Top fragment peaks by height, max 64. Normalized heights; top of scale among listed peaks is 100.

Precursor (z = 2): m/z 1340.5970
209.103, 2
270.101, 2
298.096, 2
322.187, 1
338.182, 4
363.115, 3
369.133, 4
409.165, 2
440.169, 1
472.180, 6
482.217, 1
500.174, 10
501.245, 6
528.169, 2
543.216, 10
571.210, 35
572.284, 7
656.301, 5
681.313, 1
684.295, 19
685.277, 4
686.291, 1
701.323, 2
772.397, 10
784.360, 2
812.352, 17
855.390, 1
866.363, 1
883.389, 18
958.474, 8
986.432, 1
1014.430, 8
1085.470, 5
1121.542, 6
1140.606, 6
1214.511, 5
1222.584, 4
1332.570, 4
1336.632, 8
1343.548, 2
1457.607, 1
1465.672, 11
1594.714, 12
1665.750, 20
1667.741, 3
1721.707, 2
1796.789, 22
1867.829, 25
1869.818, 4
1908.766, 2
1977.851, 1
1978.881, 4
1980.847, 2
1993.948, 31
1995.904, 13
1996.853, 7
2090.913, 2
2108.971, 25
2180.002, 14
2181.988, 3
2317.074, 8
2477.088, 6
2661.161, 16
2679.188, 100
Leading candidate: AMC(cam)HAIQAMAEENTYWSLAYYR with an M+1 precursor
Estimated probability: 99%
Mods: carbamidomethylation on C3 | Formula: C118H171N31O35S3 | Theoretical neutral mass: 2678.1716 Da | Matched intensity: 83% | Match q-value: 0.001 | Protein: Failed axon connections homolog (NEMVEDRAFT_v1g98829, A7RZI7) | Location: 86-107 | Taxon: Nematostella vectensis | Measured neutral mass: 2679.179 Da (M+1 peak) | Residues the ladder does not order: A1-M2, S17-L18, Y21-R22
Interpreted peaks:
p	2679.188
b5	571.210
y15	1867.829
y17	2108.971
y14	1796.789
y13	1665.750
b6	684.295
b8	883.389
b7	812.352
y18	2180.002
y16	1995.904
y12	1594.714
y11	1465.672
y6	772.397
b4	500.174
a5	543.216
y7	958.474
y10	1336.632
y19	2317.074
b9	1014.430
y4	572.284
a4	472.180
y20	2477.088
y3	501.245
y8	1121.542
b10	1085.470
a6	656.301
b11	1214.511
y9	1222.584
internal C(cam)HA	369.133
y2	338.182
b3	363.115
internal HA	209.103
b15	1721.707
internal C(cam)H	298.096
b12	1343.548
a7	784.360
internal C(cam)H-CO	270.101
a8	855.390
internal HAI	322.187
b8-NH3	866.363
internal C(cam)HAI	482.217
a9	986.432
b13	1457.607

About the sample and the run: The biological material was derived from Nematostella vectensis. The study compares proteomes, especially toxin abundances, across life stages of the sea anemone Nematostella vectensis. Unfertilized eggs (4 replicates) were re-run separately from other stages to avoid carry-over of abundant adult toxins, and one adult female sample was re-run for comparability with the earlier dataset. Protein cleavage by trypsin. Tandem mass spectra were obtained on Q Exactive. These are deconvoluted peaks, so an ion of higher charge, the precursor included, can appear at its 1+ m/z.